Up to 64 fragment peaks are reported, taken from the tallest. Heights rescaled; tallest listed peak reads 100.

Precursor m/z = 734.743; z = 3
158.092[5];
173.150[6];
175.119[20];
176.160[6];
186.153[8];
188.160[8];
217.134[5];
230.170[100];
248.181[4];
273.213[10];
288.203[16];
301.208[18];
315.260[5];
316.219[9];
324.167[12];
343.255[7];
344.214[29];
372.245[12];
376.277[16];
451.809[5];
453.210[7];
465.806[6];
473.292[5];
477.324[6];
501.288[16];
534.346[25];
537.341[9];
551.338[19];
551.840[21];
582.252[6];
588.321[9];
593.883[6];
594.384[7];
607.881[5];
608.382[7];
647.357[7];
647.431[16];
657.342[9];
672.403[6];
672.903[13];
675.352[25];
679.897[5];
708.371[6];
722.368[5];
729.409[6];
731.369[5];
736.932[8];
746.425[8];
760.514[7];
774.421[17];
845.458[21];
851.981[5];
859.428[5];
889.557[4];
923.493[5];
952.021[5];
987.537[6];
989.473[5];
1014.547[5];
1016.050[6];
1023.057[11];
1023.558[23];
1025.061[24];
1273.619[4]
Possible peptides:
1. (tmt)-IK(tmt)TEGNLEQANEELR (0.90)
Theoretical neutral mass: 2201.2058 Da; Bonds covered: 8 of 14; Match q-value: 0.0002; Observed mass: 2201.207 Da; Order taken from the database: K2-E4, G5-N6, A10-E13
Fragment matches:
158.092[5] "y1-NH3";
173.150[6] "?";
175.119[20] "y1";
176.160[6] "?";
186.153[8] "?";
188.160[8] "?";
217.134[5] "?";
230.170[100] "tag ion";
248.181[4] "?";
273.213[10] "?";
288.203[16] "y2";
301.208[18] "?";
315.260[5] "a1";
316.219[9] "?";
324.167[12] "?";
343.255[7] "b1";
344.214[29] "?";
372.245[12] "?";
376.277[16] "?";
451.809[5] "?";
453.210[7] "?";
465.806[6] "b4 2+";
473.292[5] "?";
477.324[6] "?";
501.288[16] "?";
534.346[25] "?";
537.341[9] "?";
551.338[19] "b6 2+";
551.840[21] "b6 2+ 13C";
582.252[6] "?";
588.321[9] "?";
593.883[6] "?";
594.384[7] "?";
607.881[5] "b7 2+";
608.382[7] "?";
647.357[7] "?";
647.431[16] "?";
657.342[9] "?";
672.403[6] "b8 2+";
672.903[13] "?";
675.352[25] "?";
679.897[5] "?";
708.371[6] "?";
722.368[5] "?";
729.409[6] "?";
731.369[5] "y6";
736.932[8] "?";
746.425[8] "?";
760.514[7] "?";
774.421[17] "?";
845.458[21] "?";
851.981[5] "?";
859.428[5] "y7";
889.557[4] "?";
923.493[5] "?";
952.021[5] "?";
987.537[6] "?";
989.473[5] "?";
1014.547[5] "b14 2+";
1016.050[6] "?";
1023.057[11] "?";
1023.558[23] "?";
1025.061[24] "?";
1273.619[4] "?"
Another precursor seems to contribute: (tmt)-AAESSVAPSREELLGTK(tmt)/3 at m/z 735.08, with 372.245 (b2); 376.277 (y1); 477.324 (y2); 501.288 (b3); 534.346 (y3); 588.321 (b4); 647.431 (y4); 675.352 (b5); 760.514 (y5); 774.421 (b6); 845.458 (b7); 889.557 (y6)

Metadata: The sample was prepared from Rattus norvegicus. Sample details: material: whole brain. Digested with trypsin. Instrument: Orbitrap Fusion; fragmentation: HCD.